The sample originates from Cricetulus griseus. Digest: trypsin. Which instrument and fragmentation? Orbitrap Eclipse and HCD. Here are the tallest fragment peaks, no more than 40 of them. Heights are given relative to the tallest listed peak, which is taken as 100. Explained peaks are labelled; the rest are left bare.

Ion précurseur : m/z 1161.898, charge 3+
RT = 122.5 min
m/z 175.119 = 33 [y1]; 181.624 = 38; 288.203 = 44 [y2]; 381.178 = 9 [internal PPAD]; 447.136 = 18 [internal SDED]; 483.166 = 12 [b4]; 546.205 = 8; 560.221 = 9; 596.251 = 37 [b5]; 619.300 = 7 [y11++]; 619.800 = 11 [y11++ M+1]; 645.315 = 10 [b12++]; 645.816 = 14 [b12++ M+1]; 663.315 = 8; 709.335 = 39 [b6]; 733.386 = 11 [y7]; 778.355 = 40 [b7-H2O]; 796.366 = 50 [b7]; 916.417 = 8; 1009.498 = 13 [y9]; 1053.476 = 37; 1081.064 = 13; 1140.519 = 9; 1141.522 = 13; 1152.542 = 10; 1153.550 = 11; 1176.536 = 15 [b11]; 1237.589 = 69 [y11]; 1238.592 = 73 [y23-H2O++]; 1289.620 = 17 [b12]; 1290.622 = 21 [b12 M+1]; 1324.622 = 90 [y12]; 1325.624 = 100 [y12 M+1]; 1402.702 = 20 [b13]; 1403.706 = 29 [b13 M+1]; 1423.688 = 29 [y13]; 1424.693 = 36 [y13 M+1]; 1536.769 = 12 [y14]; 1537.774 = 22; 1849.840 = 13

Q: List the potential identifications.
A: [+42.0106]-MDHGILSPPADLLSDEDVLVSPMFESTAADLR
Chance of being right: 0.99